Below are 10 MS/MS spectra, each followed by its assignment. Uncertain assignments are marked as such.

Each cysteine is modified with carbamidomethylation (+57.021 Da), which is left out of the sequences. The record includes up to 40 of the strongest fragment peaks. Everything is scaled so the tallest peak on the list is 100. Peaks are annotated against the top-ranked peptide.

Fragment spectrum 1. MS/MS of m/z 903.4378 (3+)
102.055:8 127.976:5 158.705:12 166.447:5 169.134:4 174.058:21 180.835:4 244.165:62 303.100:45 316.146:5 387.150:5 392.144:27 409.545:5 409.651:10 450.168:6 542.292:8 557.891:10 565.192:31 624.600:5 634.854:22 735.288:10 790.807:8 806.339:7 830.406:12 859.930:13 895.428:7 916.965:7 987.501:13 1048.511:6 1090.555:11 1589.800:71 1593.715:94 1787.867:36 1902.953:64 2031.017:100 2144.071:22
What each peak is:
ion	m/z
y2 +PK	244.165
y12	1048.511
y17	1589.800
y18^2+ +E	859.930
y20 +AL	1902.953
y21^2+ +A	987.501
y22 +G	2031.017
y23 +L	2144.071
b1 +(ac)-M	174.058
b2 +E	303.100
b3 +F	450.168
b4 +D	565.192
b6 +LG	735.288
b7 +A	806.339
int. EFD	392.144
int. PTSQK	542.292
imm(E)	102.055
Top candidate: (ac)-MEFDLGAALEPTSQKPGVGAGHGGDPK [0.90]
PTMs: acetylation on the N-terminus | Bonds covered: 11 of 26

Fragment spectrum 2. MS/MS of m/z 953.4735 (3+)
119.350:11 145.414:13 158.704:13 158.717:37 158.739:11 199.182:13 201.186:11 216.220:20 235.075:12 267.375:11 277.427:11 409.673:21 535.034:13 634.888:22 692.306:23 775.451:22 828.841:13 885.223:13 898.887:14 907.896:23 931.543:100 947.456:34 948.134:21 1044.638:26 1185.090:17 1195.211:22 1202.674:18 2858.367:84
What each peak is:
ion	m/z
y7	775.451
y9 +GV	931.543
y10 +L	1044.638
y22^2+	1185.090
b2 +M(ox)S	235.075
b12^2+	692.306
b17^2+	907.896
b17-H2O^2+	898.887
precursor-H2O^3+	947.456
Top candidate: M(ox)STGPDIHHFIMGSEGTLGVITEATIK [0.55] or MSTGPDIHHFIM(ox)GSEGTLGVITEATIK [0.05]
Too few site-determining ions to place the modification firmly.

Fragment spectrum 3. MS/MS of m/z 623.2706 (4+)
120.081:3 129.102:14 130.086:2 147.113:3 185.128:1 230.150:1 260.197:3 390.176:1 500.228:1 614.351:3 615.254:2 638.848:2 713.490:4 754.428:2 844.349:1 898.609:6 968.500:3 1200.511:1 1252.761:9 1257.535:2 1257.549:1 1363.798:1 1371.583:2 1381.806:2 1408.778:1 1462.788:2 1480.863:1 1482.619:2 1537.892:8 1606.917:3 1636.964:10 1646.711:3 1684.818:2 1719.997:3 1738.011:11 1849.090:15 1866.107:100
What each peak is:
ion	m/z
y1 +K	147.113
y9	1257.535
y10 +N	1371.583
y12 +FQ	1646.711
b4	500.228
b5 +D	615.254
b7 +TQ	844.349
y1-H2O	129.102
y1-NH3	130.086
y11-NH3	1482.619
imm(F)	120.081
Top candidate: HSFQDTQFQNPTWCDYCKK [0.90]
PTMs: only the fixed ones | Bonds covered: 6 of 18

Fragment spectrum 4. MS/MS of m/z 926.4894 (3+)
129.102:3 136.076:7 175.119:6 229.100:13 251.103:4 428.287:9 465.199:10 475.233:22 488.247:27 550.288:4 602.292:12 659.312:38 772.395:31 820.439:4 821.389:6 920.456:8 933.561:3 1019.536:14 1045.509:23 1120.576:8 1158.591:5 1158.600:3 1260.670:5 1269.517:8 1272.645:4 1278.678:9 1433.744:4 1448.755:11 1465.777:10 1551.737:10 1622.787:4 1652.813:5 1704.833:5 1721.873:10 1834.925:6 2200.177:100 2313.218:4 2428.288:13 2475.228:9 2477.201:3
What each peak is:
ion	m/z
y20	2200.177
b8	920.456
y1-H2O	129.102
int. SVYD	465.199
imm(Y)	136.076
Top candidate: LSVYDVKDRSQGTMYLLGSGTFIVK [0.45] or LSSSVSAMRVLNTGSDVEEAVADALKK [0.05]
Different peptides fit this precursor.

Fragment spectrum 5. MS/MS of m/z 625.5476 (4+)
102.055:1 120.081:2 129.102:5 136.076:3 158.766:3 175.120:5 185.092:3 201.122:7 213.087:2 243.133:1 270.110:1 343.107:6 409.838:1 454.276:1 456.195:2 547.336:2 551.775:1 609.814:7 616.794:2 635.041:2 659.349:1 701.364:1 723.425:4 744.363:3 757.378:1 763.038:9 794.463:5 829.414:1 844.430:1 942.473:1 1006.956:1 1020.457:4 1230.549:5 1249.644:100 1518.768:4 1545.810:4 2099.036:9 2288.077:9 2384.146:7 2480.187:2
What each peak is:
ion	m/z
y1 +R	175.120
y6	701.364
y7 +Q	829.414
y10^2+ +FLE	609.814
y11^2+ +V	659.349
y13 +DL	1545.810
y16^2+ +SHN	942.473
y18 +SQ	2099.036
y20^3+ +GM	763.038
y21 +P	2384.146
b2 +DP	213.087
b3 +G	270.110
a2	185.092
imm(E)	102.055
imm(F)	120.081
Top candidate: DPGMSQSHNDLVFLEQPEGSRR [0.99]
PTMs: none | Bonds covered: 11 of 21

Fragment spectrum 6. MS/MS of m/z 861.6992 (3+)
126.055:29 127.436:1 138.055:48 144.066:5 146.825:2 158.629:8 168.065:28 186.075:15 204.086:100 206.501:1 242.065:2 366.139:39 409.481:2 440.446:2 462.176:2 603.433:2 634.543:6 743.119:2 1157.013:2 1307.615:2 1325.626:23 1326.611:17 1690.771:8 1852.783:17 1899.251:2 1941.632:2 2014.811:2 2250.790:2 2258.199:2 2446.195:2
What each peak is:
ion	m/z
y17	1852.783
Top candidate: M(ox)PQCPTLESQEGENSEEKGDSSK [0.60]

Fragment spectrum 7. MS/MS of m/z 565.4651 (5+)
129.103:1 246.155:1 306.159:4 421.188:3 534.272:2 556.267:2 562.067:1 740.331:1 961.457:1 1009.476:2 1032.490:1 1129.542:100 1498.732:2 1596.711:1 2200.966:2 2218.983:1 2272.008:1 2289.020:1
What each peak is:
ion	m/z
y2 +MR	306.159
y3 +D	421.188
y4 +L	534.272
b19	2218.983
b19^3+	740.331
b19-H2O	2200.966
b20-H2O	2272.008
precursor-NH3^5+	562.067
Top candidate: HRHESEEKGDVEQKPESESALDMR [0.60]

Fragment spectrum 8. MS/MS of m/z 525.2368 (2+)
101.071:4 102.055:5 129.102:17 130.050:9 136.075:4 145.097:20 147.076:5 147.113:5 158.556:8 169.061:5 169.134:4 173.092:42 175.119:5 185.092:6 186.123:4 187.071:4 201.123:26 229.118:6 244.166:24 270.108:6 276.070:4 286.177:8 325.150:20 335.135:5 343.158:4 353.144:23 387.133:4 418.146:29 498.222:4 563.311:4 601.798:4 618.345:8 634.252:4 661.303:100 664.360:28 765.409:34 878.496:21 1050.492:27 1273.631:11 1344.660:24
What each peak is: no ion series assigned
Top candidate: not identified

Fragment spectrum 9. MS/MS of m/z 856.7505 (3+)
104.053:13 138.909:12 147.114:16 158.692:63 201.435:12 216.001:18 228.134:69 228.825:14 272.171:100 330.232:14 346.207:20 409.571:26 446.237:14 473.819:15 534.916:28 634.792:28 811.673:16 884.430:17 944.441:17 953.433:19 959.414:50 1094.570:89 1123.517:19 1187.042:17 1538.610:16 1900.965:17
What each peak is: no ion series assigned
Top candidate: none found

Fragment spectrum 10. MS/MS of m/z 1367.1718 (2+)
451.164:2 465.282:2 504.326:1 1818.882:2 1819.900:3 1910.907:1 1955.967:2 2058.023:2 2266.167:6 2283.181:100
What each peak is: no ion series assigned
Top candidate: no confident match

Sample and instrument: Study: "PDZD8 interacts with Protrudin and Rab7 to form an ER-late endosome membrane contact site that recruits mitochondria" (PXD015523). This sample is of Homo sapiens origin. Digestion protease: trypsin. MS used: Q Exactive Plus. Multiply charged fragments may be listed at their singly charged m/z, since the data were charge-deconvoluted.